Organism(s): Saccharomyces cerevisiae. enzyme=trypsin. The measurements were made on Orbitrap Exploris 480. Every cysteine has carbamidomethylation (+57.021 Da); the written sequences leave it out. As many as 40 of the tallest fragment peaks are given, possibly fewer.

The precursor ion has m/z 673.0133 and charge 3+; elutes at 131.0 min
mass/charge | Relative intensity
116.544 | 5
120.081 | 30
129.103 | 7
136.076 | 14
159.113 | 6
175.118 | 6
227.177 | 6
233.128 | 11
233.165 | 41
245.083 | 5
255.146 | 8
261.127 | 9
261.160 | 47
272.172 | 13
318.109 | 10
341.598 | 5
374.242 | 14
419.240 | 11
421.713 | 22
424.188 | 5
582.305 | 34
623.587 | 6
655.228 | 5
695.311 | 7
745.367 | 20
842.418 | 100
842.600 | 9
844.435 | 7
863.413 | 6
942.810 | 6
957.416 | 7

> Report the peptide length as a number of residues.
Residues: 17.

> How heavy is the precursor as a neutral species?
Multiplying (m/z − 1.00728) by 3 gives a neutral mass of 2016.018 Da.

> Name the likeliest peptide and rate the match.
LFILTSNNNGTPYYFPR
Posterior probability: 99%

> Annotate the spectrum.
- y6, 842.42
- b2, 261.16
- a2, 233.17
- y4, 582.31
- immonium F, 120.08
- y6²⁺, 421.71
- y5, 745.37
- b3, 374.24
- immonium Y, 136.08
- y2, 272.17
- y3, 419.24
- y2-NH3, 255.15
- int. IL, 227.18
- y1, 175.12
- int. PYY, 424.19